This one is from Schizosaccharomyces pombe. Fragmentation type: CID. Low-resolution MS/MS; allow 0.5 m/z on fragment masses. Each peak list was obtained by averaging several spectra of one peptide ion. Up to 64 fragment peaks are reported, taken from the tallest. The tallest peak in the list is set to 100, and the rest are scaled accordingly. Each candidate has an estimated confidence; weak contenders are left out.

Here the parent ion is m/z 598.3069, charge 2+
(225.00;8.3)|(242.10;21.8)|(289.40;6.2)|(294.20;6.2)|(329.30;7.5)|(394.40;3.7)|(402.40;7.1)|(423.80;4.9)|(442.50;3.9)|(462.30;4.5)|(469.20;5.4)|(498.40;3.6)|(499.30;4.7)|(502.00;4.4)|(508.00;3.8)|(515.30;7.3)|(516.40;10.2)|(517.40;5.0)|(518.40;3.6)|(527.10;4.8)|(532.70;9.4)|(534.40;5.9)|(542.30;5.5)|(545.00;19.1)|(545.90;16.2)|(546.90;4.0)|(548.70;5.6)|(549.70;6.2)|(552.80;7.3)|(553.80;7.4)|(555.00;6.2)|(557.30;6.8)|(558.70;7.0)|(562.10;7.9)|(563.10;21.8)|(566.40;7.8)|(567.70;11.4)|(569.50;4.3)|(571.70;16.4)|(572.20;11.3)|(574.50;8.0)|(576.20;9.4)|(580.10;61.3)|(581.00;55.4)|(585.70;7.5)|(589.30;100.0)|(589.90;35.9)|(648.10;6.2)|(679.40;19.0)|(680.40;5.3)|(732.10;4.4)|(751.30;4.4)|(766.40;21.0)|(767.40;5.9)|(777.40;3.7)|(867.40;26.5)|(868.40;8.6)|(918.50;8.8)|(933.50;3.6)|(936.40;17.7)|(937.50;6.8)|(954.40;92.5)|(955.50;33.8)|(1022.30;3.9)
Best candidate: LQSTSYNLNR
Certainty: 99%
Modified residues: none
Formula: C50H82N16O18
Calculated mass: 1194.5993 Da
Share of listed intensity explained: 44%
Bond coverage: 5 of 9
Taxon: Schizosaccharomyces pombe
Order taken from the database: L1-Q2, N7-R10
Peak identities:
b2-NH3	225.00
b2	242.10
b3	329.30
y4	516.40
parent-H2O²⁺	589.30
y5	679.40
y6	766.40
y6 iso1	767.40
b7-NH3	777.40
y7	867.40
y7 iso1	868.40
y8-H2O	936.40
y8	954.40
y8 iso1	955.50